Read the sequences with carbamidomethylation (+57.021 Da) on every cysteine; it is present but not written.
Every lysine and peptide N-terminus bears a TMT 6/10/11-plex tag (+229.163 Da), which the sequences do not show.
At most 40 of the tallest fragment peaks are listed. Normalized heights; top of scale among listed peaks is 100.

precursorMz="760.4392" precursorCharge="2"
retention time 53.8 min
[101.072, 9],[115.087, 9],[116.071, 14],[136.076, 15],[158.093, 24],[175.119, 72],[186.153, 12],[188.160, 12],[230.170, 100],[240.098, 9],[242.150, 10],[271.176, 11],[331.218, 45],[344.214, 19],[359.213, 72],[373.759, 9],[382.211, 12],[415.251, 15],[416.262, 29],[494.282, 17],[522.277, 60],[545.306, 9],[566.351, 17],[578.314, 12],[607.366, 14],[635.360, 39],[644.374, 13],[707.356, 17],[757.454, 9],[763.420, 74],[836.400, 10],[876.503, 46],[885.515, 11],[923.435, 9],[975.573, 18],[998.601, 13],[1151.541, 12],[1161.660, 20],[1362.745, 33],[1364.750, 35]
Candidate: EYIQLVEQLR (very strong)
Modified residues: only the fixed ones
Precursor error: +1.9 ppm
Intensity explained: 74%
Cleavages seen: 8 of 9
Protein match: Very low-density lipoprotein receptor (Vldlr, P98156)
Protein positions: 460-469
Neutral mass: 1518.864 Da
Peak labels:
[101.072, 9] immonium Q,[115.087, 9] ?,[116.071, 14] ?,[136.076, 15] immonium Y,[158.093, 24] y1-NH3,[175.119, 72] y1,[186.153, 12] ?,[188.160, 12] ?,[230.170, 100] whole tag,[240.098, 9] ?,[242.150, 10] int. IQ,[271.176, 11] y2-NH3,[331.218, 45] a1,[344.214, 19] ?,[359.213, 72] b1,[373.759, 9] ?,[382.211, 12] ?,[415.251, 15] ?,[416.262, 29] y3,[494.282, 17] a2,[522.277, 60] b2,[545.306, 9] y4,[566.351, 17] ?,[578.314, 12] ?,[607.366, 14] a3,[635.360, 39] b3,[644.374, 13] y5,[707.356, 17] ?,[757.454, 9] y6,[763.420, 74] b4,[836.400, 10] ?,[876.503, 46] b5,[885.515, 11] y7,[923.435, 9] ?,[975.573, 18] b6,[998.601, 13] y8,[1151.541, 12] ?,[1161.660, 20] y9,[1362.745, 33] ?,[1364.750, 35] ?

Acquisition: The sample is from Mus musculus. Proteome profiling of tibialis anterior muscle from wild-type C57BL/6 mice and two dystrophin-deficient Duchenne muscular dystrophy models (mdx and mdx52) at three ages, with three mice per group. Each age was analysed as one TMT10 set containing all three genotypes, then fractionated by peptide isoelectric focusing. The sample: strain: C57BL/6 background; material: tibialis anterior muscle; health: mixed: healthy and Duchenne muscular dystrophy models; multiplexed genotypes: wild type, mdx, mdx52 (3 mice each); fraction: IEF fraction 45. Cleavage enzyme: trypsin. Instrument: Q Exactive (fragmentation by HCD).